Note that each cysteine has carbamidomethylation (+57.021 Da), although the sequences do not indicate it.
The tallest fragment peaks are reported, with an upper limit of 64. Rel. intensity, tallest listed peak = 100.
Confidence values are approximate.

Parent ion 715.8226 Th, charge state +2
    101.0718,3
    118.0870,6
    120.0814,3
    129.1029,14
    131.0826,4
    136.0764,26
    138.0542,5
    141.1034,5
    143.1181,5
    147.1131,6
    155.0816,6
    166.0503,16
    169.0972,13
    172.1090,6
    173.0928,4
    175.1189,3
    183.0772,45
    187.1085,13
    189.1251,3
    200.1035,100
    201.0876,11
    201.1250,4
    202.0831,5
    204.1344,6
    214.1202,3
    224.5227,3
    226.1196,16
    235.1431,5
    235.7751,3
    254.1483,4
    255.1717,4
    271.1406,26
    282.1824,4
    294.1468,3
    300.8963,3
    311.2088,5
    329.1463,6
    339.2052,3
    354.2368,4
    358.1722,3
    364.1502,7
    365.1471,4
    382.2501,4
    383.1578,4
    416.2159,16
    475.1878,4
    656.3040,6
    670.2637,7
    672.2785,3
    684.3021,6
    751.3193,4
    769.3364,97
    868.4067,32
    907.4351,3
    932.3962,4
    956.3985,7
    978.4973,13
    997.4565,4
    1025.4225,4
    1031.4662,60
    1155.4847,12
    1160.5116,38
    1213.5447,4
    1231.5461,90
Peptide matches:
- AQAEYVPSATDSAV, carrying a sodium ion in place of a proton (+21.982 Da) at an undetermined site, high, 90%
Protein match: RNA helicase (SMACR_03227, A0A8S8ZZ79); Protein positions: 470-483; Observed mass: 1429.631 Da
Labelled peaks:
    101.0718,3 (immonium Q)
    118.0870,6 (y1)
    120.0814,3 (?)
    129.1029,14 (?)
    131.0826,4 (?)
    136.0764,26 (immonium Y)
    138.0542,5 (?)
    141.1034,5 (?)
    143.1181,5 (?)
    147.1131,6 (?)
    155.0816,6 (int(AT-H2O))
    166.0503,16 (?)
    169.0972,13 (?)
    172.1090,6 (a2)
    173.0928,4 (int(AT))
    175.1189,3 (?)
    183.0772,45 (b2-NH3)
    187.1085,13 (?)
    189.1251,3 (y2)
    200.1035,100 (b2)
    201.0876,11 (int(AE))
    201.1250,4 (?)
    202.0831,5 (?)
    204.1344,6 (?)
    214.1202,3 (?)
    224.5227,3 (?)
    226.1196,16 (?)
    235.1431,5 (?)
    235.7751,3 (?)
    254.1483,4 (?)
    255.1717,4 (?)
    271.1406,26 (b3)
    282.1824,4 (?)
    294.1468,3 (?)
    300.8963,3 (?)
    311.2088,5 (?)
    329.1463,6 (int(QAE))
    339.2052,3 (?)
    354.2368,4 (?)
    358.1722,3 (?)
    364.1502,7 (int(AEY))
    365.1471,4 (?)
    382.2501,4 (?)
    383.1578,4 (b4-NH3)
    416.2159,16 (?)
    475.1878,4 (?)
    656.3040,6 (?)
    670.2637,7 (?)
    672.2785,3 (y7)
    684.3021,6 (?)
    751.3193,4 (y8-H2O)
    769.3364,97 (y8)
    868.4067,32 (y9)
    907.4351,3 (?)
    932.3962,4 (?)
    956.3985,7 (?)
    978.4973,13 (?)
    997.4565,4 (?)
    1025.4225,4 (?)
    1031.4662,60 (y10)
    1155.4847,12 (b11)
    1160.5116,38 (y11)
    1213.5447,4 (y12-H2O)
    1231.5461,90 (y12)

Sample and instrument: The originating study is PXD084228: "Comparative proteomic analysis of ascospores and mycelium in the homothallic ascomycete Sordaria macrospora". Sampled organism(s): Sordaria macrospora. The sample: genotype: wild type; medium: SWG medium. Proteolytic enzyme: trypsin. Acquisition: HCD on Q Exactive HF.